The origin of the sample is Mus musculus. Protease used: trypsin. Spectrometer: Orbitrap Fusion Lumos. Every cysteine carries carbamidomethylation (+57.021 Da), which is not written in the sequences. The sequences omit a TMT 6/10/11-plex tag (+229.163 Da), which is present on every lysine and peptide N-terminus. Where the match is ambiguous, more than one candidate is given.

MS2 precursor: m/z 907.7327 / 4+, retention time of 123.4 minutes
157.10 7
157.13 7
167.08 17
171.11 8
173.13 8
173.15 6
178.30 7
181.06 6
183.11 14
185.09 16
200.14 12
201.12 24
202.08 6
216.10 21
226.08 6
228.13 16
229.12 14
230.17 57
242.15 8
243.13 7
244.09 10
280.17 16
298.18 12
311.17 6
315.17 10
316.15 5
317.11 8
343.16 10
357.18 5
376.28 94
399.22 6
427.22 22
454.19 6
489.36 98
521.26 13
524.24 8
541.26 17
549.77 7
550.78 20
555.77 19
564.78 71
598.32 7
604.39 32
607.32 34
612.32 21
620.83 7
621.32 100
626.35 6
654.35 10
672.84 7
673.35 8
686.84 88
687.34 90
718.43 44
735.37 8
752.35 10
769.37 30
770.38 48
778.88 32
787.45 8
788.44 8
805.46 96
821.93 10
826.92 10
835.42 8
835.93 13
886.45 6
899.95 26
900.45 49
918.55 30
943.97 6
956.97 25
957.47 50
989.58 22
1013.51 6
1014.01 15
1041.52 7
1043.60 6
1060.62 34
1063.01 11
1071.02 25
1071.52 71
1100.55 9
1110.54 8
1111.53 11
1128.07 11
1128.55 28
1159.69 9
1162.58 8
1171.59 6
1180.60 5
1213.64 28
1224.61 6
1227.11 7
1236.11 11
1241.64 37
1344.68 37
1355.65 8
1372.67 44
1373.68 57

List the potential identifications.
RSYSSSSGSLMPSLENLDLSQVAAISNDLK (99%)

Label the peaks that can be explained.
  376.28 y1
  489.36 y2
  604.39 y3
  718.43 y4
  805.46 y5
  918.55 y6
  989.58 y7
  1060.62 y8
  1159.69 y9
  1041.52 b8
  521.26 b8²⁺
  1128.55 b9
  564.78 b9²⁺
  1241.64 b10
  621.32 b10²⁺
  1372.67 b11
  686.84 b11²⁺
  735.37 b12²⁺
  778.88 b13²⁺
  835.42 b14²⁺
  899.95 b15²⁺
  956.97 b16²⁺
  1013.51 b17²⁺
  1071.02 b18²⁺
  787.45 y5-H2O
  788.44 y5-NH3
  1043.60 y8-NH3
  1110.54 b9-H2O
  1111.53 b9-NH3
  555.77 b9-H2O²⁺
  1224.61 b10-NH3
  612.32 b10-H2O²⁺
  1355.65 b11-NH3
  1162.58 b20-NH3²⁺
  1100.55 a9
  1213.64 a10
  1344.68 a11
  157.10 int(PS-CO)
  167.08 int(PS-H2O)
  171.11 int(VA)
  173.13 int(SL-CO)
  183.11 int(SL-H2O)
  185.09 int(PS)
  200.14 int(NL-CO)
  201.12 int(SL)
  202.08 int(SN)
  216.10 int(SQ)
  226.08 int(EN-H2O)
  228.13 int(NL)
  229.12 int(LD)
  242.15 int(VAA)
  243.13 int(LE)
  244.09 int(EN)
  280.17 int(PSL-H2O)
  298.18 int(PSL)
  315.17 int(SQV)
  316.15 int(DLS)
  317.11 int(SND)
  343.16 int(NLD)
  357.18 int(LEN)
  427.22 int(PSLE)
  541.26 int(PSLEN)
  654.35 int(PSLENL)
  230.17 whole tag
  687.34 b11²⁺ isotope
  835.93 b14²⁺ isotope
  900.45 b15²⁺ isotope
  957.47 b16²⁺ isotope
  1373.68 b11 isotope

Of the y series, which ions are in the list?
y1, y2, y3, y4, y5, y6, y7, y8 and y9.

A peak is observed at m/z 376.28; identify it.
m/z 376.28 represents y1, namely the last residue (K), charge 1+.

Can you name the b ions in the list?
b8, b9, b10, b11, b12, b13, b14, b15, b16, b17 and b18.

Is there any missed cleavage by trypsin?
Cleavage did not occur after R1; the total is 1.